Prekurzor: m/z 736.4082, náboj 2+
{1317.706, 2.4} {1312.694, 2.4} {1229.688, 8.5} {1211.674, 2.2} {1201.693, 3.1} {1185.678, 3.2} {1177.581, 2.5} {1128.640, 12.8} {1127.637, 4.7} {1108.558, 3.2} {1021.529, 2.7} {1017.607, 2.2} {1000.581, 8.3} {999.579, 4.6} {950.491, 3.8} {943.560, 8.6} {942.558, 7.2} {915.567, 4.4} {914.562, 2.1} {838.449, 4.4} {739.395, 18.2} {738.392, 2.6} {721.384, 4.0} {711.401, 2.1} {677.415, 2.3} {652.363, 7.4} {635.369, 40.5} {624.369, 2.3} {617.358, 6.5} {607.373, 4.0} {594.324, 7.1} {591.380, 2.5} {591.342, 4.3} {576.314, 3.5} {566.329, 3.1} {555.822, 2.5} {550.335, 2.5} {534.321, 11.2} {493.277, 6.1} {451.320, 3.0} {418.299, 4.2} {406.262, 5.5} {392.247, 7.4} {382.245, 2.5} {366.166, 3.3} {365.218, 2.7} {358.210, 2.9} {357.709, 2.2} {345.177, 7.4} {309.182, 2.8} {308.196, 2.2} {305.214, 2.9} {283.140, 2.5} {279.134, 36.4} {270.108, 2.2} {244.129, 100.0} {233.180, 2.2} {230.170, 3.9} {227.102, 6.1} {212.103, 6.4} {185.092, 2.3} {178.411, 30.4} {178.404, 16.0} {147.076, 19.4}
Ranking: {"(tmtpro)-TQTPPLGQTPQ": 0.99}
Chemical formula: C58[13C]7H107N15[15N]2O21
Calculated monoisotopic mass: 1470.8003 Da
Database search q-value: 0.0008
Observed mass: 1470.802 Da
Cleavage: one end was not made by the enzyme
Ion assignments: 147.076 -> y1 | 244.129 -> y2 | 345.177 -> y3 | 406.262 -> b1 | 534.321 -> b2 | 635.369 -> b3 | 942.558 -> b6 | 999.579 -> b7 | 1127.637 -> b8 | 227.102 -> y2-NH3 | 617.358 -> b3-H2O | 607.373 -> a3 | 914.562 -> a6 | 308.196 -> PPL internal | 365.218 -> PPLG internal | 493.277 -> PPLGQ internal | 594.324 -> PPLGQT internal | 305.214 -> whole tag | 943.560 -> b6 M+1

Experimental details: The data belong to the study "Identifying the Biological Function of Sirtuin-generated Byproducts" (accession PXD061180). Organism(s): Homo sapiens. Sample conditions: strain: HCT116; material: cell lysate; extract: soluble fraction after 48-58 °C heat gradient; multiplexed treatments: water control, O-acetyl-ADP-ribose, ADP-ribose, nicotinamide, NAD, AMP (1 mM each). The peptides result from digestion with trypsin. The mass spectrometer used was Orbitrap Fusion Lumos, with HCD as the fragmentation method.